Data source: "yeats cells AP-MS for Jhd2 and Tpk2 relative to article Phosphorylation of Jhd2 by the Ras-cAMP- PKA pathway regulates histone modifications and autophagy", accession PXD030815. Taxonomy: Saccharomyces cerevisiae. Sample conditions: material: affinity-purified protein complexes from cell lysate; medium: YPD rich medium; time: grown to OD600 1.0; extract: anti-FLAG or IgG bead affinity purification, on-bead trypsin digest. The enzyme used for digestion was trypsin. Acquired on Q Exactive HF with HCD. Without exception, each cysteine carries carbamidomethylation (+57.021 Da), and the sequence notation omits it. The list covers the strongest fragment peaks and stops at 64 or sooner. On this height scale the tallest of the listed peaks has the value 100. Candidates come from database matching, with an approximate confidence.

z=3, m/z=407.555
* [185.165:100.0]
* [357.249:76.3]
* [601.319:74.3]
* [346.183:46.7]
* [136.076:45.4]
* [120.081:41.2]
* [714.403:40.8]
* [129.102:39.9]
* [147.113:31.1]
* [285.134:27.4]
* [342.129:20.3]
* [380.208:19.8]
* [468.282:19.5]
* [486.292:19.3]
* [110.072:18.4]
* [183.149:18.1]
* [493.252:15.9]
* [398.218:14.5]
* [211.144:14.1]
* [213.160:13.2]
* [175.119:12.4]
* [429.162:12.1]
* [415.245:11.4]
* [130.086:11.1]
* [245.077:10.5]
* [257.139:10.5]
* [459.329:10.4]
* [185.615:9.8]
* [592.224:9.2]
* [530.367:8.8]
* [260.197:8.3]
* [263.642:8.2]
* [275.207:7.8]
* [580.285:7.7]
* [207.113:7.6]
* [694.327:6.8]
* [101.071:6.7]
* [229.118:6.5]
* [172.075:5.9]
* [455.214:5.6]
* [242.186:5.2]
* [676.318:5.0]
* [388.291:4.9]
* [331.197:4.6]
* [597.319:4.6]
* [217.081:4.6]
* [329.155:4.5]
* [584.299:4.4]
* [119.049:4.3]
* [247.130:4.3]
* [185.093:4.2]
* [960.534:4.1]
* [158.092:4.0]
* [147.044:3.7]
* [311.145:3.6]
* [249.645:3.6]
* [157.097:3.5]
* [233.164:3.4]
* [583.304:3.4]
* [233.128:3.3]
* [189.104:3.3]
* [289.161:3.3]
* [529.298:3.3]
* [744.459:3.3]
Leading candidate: YPSEDVAALKK
Posterior probability: 0.90
Modified residues: none; Calculated monoisotopic mass: 1219.6449 Da; Bond coverage: 9 of 10; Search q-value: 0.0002; Organism: Saccharomyces cerevisiae; Order taken from the database: S3-E4
Fragment matches:
* [185.165:100.0] (n/a)
* [357.249:76.3] (n/a)
* [601.319:74.3] (n/a)
* [346.183:46.7] (n/a)
* [136.076:45.4] (immonium Y)
* [120.081:41.2] (n/a)
* [714.403:40.8] (n/a)
* [129.102:39.9] (y1-H2O)
* [147.113:31.1] (y1)
* [285.134:27.4] (n/a)
* [342.129:20.3] (n/a)
* [380.208:19.8] (n/a)
* [468.282:19.5] (n/a)
* [486.292:19.3] (n/a)
* [110.072:18.4] (n/a)
* [183.149:18.1] (n/a)
* [493.252:15.9] (n/a)
* [398.218:14.5] (n/a)
* [211.144:14.1] (n/a)
* [213.160:13.2] (n/a)
* [175.119:12.4] (n/a)
* [429.162:12.1] (n/a)
* [415.245:11.4] (n/a)
* [130.086:11.1] (y1-NH3)
* [245.077:10.5] (n/a)
* [257.139:10.5] (n/a)
* [459.329:10.4] (y4)
* [185.615:9.8] (n/a)
* [592.224:9.2] (b5)
* [530.367:8.8] (y5)
* [260.197:8.3] (n/a)
* [263.642:8.2] (n/a)
* [275.207:7.8] (y2)
* [580.285:7.7] (n/a)
* [207.113:7.6] (n/a)
* [694.327:6.8] (n/a)
* [101.071:6.7] (n/a)
* [229.118:6.5] (n/a)
* [172.075:5.9] (n/a)
* [455.214:5.6] (n/a)
* [242.186:5.2] (n/a)
* [676.318:5.0] (n/a)
* [388.291:4.9] (y3)
* [331.197:4.6] (n/a)
* [597.319:4.6] (n/a)
* [217.081:4.6] (n/a)
* [329.155:4.5] (n/a)
* [584.299:4.4] (n/a)
* [119.049:4.3] (n/a)
* [247.130:4.3] (n/a)
* [185.093:4.2] (n/a)
* [960.534:4.1] (y9)
* [158.092:4.0] (n/a)
* [147.044:3.7] (n/a)
* [311.145:3.6] (n/a)
* [249.645:3.6] (n/a)
* [157.097:3.5] (n/a)
* [233.164:3.4] (n/a)
* [583.304:3.4] (n/a)
* [233.128:3.3] (a2)
* [189.104:3.3] (n/a)
* [289.161:3.3] (n/a)
* [529.298:3.3] (y10(2+))
* [744.459:3.3] (y7)